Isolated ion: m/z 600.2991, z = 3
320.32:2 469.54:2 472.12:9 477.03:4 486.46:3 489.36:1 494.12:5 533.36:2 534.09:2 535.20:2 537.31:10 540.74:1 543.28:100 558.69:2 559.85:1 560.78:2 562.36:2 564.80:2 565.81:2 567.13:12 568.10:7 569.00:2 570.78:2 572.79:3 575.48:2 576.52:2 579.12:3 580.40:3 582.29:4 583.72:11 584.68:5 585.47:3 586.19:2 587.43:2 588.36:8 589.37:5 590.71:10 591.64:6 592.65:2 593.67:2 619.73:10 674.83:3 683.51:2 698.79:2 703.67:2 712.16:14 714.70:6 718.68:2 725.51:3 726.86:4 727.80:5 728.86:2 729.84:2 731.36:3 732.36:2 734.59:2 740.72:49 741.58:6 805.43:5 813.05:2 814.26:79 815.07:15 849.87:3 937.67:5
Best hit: TAFGGQATKPDHENVAR
Confidence in the match: 99%
Other contenders: n/a
Modified residues: none; Calculated mass: 1797.8758 Da; Error: -0.2 ppm; Explained intensity: 58%; Bonds covered: 8 of 16; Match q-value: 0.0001; Observed mass: 1797.875 Da; Order not fixed by the main ion series: T1-A2, G5-Q6, T8-D11, E13-N14, V15-R17
Annotated peaks:
- y15+++, 543.28
- y10++, 583.72
- y5+, 588.36
- y11++, 619.73
- y13++, 712.16
- y6+, 725.51
- b14++, 727.80
- y14++, 740.72
- y15++, 814.26

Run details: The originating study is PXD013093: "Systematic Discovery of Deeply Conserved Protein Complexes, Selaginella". The sample derives from Selaginella moellendorffii. Experimental condition: run type: fraction series; material: green tissue; extract: native protein extract, size exclusion chromatography; fraction: SEC fraction 26. Digestion of the proteins employed trypsin. These spectra were measured on Orbitrap Fusion Lumos. Fragment masses are of low resolution, good to about 0.5 m/z.